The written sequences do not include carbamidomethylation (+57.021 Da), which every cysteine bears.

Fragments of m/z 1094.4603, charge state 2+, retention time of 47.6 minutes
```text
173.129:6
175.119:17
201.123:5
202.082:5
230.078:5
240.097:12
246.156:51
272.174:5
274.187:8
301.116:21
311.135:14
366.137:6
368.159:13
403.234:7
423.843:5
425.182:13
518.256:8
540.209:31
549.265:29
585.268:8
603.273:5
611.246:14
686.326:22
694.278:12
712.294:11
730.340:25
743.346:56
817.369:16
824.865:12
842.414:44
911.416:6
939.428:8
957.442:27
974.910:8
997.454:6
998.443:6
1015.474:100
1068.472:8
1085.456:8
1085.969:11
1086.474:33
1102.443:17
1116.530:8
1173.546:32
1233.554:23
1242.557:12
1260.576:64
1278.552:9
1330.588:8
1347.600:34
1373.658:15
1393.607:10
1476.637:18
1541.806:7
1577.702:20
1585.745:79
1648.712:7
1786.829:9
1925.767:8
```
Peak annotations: 175.119 [y1+ +R] | 246.156 [y2+ +A] | 549.265 [y5+ +STD] | 686.326 [y6+ +H] | 743.346 [y7+ +G] | 842.414 [y8+ +V] | 957.442 [y9+ +D] | 1086.474 [y10+ +E] | 1233.554 [y11+ +F] | 1347.600 [y12+ +N] | 1476.637 [y13+ +E] | 1577.702 [y14+ +T] | 1648.712 [y15+ +A] | 824.865 [y15++] | 974.910 [y19++] | 240.097 [b2+ +[Glu->pyro-Glu]-EQ] | 311.135 [b3+ +A] | 368.159 [b4+ +G] | 425.182 [b5+ +G] | 540.209 [b6+ +D] | 611.246 [b7+ +A] | 712.294 [b8+ +T] | 1102.443 [b11+ +ENF] | 939.428 [y9-H2O+] | 1068.472 [y10-H2O+] | 1330.588 [y12-NH3+] | 694.278 [b8-H2O+] | 1925.767 [b19-NH3+] | 1085.456 [parent-H2O++] | 1085.969 [parent-NH3++] | 230.078 [internal GGD] | 301.116 [internal AGGD]
Leading candidate: [Glu->pyro-Glu]-EQAGGDATENFEDVGHSTDAR - fair

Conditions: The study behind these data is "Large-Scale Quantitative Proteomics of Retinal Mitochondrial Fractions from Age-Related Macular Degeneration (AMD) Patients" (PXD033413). The sample analysed here came from Homo sapiens. Experimental condition: material: retinal pigment epithelium, organelle-enriched fraction; clinical group: no AMD (Minnesota Grading System stage 1). The sample was digested using trypsin. The experiment used Orbitrap Fusion Lumos as its mass spectrometer.